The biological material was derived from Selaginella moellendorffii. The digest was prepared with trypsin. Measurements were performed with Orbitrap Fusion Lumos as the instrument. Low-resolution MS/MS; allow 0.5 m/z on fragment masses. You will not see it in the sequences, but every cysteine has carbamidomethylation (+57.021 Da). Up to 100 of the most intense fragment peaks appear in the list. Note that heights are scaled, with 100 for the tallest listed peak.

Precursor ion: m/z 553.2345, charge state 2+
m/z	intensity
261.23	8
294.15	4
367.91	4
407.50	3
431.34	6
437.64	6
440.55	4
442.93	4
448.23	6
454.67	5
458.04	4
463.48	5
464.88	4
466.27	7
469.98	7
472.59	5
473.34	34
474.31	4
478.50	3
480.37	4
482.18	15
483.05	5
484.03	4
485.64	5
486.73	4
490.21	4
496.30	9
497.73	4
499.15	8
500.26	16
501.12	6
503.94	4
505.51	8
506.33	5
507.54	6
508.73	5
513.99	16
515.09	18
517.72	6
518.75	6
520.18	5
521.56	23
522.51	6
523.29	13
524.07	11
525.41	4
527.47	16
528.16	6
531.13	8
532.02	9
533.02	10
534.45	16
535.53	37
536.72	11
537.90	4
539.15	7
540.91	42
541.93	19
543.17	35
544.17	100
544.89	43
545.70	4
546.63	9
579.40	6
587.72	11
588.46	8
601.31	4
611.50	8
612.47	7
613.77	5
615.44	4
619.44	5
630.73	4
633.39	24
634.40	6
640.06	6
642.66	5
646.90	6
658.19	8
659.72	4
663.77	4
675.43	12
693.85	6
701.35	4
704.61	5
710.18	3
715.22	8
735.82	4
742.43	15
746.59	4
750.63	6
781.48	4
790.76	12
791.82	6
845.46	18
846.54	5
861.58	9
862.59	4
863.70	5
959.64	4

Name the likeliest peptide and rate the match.
M(+15.99)PWSDPDNK
Confidence in the match: confident, 98%

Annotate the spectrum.
y2 261.23, y4 473.34, y4 isotope 474.31, b4-H2O 500.26, b4-H2O isotope 501.12, precursor-H2O 2+ 544.17, y5 588.46, b5 633.39, b5 isotope 634.40, y6 675.43, b7 845.46, b7 isotope 846.54, y7 861.58, y7 isotope 862.59

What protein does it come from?
L-ascorbate peroxidase (SELMODRAFT_74674, D8QQI5), residues 167 to 175.

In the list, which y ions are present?
y2, y4, y5, y6 and y7.